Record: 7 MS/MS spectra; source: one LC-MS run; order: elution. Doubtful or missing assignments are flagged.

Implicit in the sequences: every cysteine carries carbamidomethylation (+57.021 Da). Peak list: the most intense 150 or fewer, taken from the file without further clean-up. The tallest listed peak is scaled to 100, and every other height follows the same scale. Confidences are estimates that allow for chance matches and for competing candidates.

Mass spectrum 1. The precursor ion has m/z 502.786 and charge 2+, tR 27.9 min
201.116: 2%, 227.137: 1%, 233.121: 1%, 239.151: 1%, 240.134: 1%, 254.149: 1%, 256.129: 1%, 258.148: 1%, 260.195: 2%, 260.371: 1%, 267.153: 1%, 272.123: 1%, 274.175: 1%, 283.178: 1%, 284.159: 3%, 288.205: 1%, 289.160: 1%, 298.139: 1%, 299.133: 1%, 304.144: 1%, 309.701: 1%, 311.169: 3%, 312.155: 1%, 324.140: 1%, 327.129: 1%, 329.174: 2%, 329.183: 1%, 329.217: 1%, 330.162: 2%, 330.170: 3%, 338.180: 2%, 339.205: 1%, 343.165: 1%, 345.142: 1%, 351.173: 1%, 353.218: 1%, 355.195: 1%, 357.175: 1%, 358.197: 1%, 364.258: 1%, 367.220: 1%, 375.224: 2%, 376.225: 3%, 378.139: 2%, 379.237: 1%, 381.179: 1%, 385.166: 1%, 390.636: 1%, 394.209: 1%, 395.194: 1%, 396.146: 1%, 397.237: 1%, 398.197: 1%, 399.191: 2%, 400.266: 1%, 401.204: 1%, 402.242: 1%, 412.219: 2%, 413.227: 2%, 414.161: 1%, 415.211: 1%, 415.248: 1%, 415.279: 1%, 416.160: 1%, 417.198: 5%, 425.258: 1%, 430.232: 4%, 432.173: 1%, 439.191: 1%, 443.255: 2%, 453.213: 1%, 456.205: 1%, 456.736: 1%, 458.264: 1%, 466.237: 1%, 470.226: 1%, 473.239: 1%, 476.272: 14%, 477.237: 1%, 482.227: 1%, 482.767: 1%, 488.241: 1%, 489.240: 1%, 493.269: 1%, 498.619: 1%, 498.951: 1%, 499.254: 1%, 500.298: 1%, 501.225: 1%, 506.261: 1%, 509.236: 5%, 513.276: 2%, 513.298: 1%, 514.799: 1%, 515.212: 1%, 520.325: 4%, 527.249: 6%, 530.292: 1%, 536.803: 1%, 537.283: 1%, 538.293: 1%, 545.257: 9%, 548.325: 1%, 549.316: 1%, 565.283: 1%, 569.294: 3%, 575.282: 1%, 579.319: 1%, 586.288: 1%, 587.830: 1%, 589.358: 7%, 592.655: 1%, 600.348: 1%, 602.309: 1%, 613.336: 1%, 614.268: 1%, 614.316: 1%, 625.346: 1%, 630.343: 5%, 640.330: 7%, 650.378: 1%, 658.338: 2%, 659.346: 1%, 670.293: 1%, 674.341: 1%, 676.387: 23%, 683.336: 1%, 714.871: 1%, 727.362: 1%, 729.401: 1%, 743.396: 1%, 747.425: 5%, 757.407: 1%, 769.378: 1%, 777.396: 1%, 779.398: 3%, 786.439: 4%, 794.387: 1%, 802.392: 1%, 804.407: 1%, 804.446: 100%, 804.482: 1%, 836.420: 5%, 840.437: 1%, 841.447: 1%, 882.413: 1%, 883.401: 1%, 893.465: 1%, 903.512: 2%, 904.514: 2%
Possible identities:
- TVGASITDIK 99%
Interpreted peaks: 804.446 y8+, 676.387 y6+, 476.272 y4+, 589.358 y5+, 417.198 int(SITD), 747.425 y7+, 630.343 b7+, 786.439 y8-H2O+, 311.169 b4-H2O+, 260.195 y2+, 375.224 y3+, 904.514 y9+ iso1, 443.255 y9-H2O++, 903.512 y9+, 727.362 b8-H2O+, 329.183 b4+, 240.134 b3-H2O+, 394.209 y8-NH3++, 258.148 b3+, 358.197 y3-NH3+, 458.264 y4-H2O+

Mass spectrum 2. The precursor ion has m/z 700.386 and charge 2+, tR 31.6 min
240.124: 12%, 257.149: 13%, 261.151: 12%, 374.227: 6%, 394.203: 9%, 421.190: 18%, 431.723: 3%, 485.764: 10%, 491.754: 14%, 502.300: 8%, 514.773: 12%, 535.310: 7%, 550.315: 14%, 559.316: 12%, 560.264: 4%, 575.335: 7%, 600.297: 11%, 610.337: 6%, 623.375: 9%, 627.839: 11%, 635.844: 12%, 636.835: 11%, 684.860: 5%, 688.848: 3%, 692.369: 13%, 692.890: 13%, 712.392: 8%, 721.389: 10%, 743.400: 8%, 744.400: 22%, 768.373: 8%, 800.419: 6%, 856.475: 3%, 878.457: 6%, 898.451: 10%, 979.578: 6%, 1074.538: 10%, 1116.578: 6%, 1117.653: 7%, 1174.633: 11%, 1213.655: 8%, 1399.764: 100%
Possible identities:
- WPHLNHIQLNK 90%
Interpreted peaks: 421.190 b3+, 261.151 y2+, 898.451 b7+, 502.300 y4+, 1213.655 y10+, 374.227 y3+

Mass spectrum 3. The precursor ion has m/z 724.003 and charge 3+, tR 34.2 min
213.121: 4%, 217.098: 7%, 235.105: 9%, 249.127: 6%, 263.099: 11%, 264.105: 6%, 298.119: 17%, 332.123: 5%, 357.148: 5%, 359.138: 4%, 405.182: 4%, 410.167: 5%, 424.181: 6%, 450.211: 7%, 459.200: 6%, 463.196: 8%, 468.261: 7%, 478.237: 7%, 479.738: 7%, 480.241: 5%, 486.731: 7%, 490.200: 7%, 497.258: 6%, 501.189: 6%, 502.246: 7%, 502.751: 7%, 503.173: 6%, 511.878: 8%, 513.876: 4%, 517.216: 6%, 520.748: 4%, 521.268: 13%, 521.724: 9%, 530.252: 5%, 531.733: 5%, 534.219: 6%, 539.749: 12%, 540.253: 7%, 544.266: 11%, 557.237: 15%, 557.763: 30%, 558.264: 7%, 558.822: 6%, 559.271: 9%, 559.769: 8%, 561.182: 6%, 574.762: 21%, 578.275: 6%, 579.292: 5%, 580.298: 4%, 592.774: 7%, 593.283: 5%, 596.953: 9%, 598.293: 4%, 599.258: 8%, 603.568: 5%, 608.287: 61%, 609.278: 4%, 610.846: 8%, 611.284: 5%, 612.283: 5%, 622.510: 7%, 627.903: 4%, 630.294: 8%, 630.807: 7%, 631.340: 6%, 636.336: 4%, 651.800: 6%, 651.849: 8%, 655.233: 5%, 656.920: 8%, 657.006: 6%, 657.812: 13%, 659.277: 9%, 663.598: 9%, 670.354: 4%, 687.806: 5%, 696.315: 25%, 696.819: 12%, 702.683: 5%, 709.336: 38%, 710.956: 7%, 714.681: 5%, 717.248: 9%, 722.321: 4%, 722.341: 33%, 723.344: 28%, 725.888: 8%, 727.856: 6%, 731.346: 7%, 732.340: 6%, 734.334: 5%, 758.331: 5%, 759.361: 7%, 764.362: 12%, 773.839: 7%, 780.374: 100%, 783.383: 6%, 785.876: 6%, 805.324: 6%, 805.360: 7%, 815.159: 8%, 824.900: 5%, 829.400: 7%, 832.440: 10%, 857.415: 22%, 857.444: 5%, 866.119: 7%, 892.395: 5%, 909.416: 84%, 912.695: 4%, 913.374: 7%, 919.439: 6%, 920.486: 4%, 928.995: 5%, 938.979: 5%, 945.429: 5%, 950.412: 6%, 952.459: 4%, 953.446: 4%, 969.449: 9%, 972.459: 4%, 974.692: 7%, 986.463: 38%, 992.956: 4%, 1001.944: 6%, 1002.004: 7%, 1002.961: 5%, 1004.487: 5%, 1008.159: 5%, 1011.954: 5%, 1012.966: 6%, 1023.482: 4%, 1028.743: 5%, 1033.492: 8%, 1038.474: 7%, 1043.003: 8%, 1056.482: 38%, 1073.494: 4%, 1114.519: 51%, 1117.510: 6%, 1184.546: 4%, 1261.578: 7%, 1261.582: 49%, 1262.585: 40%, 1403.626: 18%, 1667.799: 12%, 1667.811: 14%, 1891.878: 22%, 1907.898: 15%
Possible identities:
- FDASTHVVEQFEATSTDGTK 90%
Interpreted peaks: 780.374 y8+, 909.416 y9+, 608.287 y6+, 1114.519 b10+, 1261.582 b11+, 1262.585 b11+ iso1, 1056.482 y10+, 986.463 b9+, 709.336 y7+, 557.763 b10++, 857.415 b8+, 1907.898 y18+, 263.099 b2+, 235.105 a2+, 659.277 b6+, 592.774 y11++, 1038.474 y10-H2O+, 558.264 b10++ iso1, 534.219 int(EQFE), 892.395 y9-NH3+, 824.900 y15++, 1002.961 y19-H2O++, 1184.546 y11+

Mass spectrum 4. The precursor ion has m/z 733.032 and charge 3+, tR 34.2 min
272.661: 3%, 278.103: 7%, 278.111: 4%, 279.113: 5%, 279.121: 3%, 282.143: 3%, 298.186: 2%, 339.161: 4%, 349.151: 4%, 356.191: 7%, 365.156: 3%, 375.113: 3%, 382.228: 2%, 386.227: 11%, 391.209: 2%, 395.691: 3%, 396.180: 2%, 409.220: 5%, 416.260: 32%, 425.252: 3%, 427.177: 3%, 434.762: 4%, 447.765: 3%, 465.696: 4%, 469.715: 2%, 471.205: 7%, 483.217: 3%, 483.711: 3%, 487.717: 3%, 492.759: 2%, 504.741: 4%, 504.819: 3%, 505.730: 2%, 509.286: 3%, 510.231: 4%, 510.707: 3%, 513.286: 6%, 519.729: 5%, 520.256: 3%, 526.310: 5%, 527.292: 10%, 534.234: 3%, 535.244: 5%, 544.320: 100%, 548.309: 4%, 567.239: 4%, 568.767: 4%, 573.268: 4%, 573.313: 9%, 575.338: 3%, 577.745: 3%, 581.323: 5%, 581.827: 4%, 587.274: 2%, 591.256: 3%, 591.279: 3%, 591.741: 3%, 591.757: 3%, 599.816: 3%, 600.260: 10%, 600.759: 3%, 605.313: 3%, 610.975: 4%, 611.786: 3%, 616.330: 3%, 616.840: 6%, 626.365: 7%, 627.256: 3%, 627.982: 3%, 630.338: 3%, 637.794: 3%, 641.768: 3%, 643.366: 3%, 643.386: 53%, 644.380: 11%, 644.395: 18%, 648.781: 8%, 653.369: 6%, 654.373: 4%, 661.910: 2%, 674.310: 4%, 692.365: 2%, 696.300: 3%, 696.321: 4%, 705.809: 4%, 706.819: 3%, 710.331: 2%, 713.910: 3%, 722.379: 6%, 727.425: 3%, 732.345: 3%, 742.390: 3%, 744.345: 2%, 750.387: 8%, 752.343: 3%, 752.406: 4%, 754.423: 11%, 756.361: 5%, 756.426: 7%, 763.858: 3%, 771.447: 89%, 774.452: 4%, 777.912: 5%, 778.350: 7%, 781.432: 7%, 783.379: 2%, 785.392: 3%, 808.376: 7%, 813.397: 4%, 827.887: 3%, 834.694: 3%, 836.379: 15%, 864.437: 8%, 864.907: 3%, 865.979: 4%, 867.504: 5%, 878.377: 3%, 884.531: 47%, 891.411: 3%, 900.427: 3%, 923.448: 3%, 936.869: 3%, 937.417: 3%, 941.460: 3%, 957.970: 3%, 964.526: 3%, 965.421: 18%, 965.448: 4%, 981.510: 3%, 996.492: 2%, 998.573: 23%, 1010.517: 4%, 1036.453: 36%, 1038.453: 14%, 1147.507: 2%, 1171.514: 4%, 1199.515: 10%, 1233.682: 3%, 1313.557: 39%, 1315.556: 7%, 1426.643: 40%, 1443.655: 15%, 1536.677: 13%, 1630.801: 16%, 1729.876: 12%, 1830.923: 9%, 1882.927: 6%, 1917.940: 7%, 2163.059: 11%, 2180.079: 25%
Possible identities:
- LRENCYEAYNIQVQGLAR 99%
Interpreted peaks: 544.320 y5+, 771.447 y7+, 643.386 y6+, 884.531 y8+, 1426.643 b11+, 1313.557 b10+, 1036.453 b8+, 416.260 y4+, 998.573 y9+, 965.421 b7+, 644.395 y6+ iso1, 836.379 b6+, 1536.677 b12-H2O+, 754.423 y7-NH3+, 386.227 y7++, 527.292 y5-NH3+, 600.260 b9++, 1199.515 b9+, 808.376 a6+, 356.191 int(NIQ), 626.365 y6-NH3+, 616.840 y11++, 581.323 y10++, 867.504 y8-NH3+, 349.151 int(AYN), 581.827 y10++ iso1, 278.111 int(YN), 1171.514 a9+, 591.757 b9-H2O++ iso1, 272.661 y5++, 937.417 a7+, 591.256 b9-H2O++, 600.759 b9++ iso1, 891.411 b14++, 591.741 b9-NH3++

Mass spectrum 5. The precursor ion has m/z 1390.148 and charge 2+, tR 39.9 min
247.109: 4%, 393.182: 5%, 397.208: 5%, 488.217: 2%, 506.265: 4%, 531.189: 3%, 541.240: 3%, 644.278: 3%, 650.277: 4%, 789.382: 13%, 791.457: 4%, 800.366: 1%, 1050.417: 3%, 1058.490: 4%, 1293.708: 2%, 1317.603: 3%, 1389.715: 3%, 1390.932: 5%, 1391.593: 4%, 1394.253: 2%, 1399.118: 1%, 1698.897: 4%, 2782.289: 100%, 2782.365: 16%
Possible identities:
- AVVWDNDGLGASYRDEEIPADLMDK 60%
Interpreted peaks: 789.382 y7+, 393.182 y3+, 506.265 y4+, 800.366 b7+

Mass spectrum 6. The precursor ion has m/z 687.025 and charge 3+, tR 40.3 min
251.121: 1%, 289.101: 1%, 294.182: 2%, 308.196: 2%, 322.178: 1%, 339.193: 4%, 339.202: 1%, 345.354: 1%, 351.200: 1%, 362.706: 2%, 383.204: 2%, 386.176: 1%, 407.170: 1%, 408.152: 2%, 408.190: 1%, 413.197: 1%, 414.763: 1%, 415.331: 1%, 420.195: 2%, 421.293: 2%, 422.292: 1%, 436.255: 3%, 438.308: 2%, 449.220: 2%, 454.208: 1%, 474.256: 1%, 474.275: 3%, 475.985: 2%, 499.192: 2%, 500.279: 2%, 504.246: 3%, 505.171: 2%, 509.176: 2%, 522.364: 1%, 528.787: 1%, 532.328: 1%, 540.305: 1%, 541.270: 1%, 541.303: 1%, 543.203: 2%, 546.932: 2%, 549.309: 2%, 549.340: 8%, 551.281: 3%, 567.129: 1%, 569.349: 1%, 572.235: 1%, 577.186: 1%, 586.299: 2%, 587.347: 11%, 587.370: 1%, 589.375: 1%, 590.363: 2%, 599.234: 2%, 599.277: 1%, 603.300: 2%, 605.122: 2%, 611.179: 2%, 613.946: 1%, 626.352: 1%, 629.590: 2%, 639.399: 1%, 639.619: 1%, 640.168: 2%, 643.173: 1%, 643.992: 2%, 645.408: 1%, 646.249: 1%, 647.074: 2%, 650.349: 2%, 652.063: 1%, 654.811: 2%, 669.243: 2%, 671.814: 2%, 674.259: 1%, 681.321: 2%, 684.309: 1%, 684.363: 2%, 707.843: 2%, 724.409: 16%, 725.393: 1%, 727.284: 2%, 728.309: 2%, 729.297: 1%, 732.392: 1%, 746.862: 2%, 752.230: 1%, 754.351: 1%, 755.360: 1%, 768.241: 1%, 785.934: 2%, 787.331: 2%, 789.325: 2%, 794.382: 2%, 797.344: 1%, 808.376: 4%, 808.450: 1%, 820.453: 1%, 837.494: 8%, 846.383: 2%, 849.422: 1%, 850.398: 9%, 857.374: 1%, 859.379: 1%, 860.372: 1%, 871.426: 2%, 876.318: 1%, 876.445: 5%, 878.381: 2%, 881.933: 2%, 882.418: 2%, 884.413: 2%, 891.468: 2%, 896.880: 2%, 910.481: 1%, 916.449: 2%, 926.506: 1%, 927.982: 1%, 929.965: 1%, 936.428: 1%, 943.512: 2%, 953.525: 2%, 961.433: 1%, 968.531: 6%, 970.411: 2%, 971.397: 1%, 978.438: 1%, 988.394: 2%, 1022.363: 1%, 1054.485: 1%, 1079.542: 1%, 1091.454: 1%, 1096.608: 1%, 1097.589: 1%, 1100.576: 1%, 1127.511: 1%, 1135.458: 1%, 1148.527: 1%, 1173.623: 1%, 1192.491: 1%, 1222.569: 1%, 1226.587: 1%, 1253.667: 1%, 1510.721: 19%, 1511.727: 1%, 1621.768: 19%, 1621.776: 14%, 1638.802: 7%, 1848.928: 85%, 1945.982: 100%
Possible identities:
- LPPLQPDSDQMLHLDALR 99%
Interpreted peaks: 1945.982 y17+, 1848.928 y16+, 1510.721 y13+, 1621.768 y14-NH3+, 724.409 y6+, 587.347 y5+, 549.340 b5+, 837.494 y7+, 1638.802 y14+, 968.531 y8+, 876.445 y15++, 436.255 int(PPLQ), 474.275 y4+, 551.281 int(PLQPD), 543.203 int(PDSDQ), 362.706 y6++, 308.196 b3+, 294.182 y5++, 916.449 y16-NH3++, 746.862 y13-H2O++, 339.202 int(PLQ), 569.349 y5-H2O+, 1096.608 y9+, 1511.727 y13+ iso1, 1222.569 b11+, 820.453 y7-NH3+

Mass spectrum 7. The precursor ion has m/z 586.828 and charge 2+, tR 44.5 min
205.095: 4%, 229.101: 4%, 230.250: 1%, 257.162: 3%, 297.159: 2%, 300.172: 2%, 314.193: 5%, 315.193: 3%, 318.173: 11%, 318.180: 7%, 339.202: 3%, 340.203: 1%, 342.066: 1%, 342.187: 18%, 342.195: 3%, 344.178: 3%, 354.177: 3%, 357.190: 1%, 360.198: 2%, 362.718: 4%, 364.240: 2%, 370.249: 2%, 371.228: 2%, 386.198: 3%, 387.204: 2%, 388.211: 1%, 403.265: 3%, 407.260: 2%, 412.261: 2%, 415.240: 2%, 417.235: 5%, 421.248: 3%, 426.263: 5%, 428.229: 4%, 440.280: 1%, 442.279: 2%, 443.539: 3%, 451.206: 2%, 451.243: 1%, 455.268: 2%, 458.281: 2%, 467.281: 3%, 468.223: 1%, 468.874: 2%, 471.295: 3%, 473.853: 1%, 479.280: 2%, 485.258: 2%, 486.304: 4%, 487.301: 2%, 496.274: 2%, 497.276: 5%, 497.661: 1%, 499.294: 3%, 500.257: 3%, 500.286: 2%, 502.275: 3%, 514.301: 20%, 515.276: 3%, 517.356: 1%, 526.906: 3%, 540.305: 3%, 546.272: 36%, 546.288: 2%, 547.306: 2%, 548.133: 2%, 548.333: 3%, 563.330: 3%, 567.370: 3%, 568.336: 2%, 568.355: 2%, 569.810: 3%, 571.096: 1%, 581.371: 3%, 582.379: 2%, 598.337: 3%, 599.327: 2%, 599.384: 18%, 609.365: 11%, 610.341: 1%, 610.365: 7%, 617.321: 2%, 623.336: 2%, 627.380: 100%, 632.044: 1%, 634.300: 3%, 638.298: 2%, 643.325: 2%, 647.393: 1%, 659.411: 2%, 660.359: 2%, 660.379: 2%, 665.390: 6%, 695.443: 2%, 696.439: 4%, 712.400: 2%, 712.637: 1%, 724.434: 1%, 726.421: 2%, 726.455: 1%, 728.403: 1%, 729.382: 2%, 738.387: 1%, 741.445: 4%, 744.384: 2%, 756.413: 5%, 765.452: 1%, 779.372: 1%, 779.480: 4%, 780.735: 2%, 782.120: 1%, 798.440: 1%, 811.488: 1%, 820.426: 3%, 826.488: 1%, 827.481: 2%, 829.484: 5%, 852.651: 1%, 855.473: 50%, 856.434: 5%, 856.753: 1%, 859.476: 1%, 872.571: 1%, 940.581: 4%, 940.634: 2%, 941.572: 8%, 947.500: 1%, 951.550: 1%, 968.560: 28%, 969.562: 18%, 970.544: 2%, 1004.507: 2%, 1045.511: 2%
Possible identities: no peptide assigned

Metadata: The sample derives from Caulobacter vibrioides NA1000. Digested with trypsin. Which instrument? timsTOF Pro.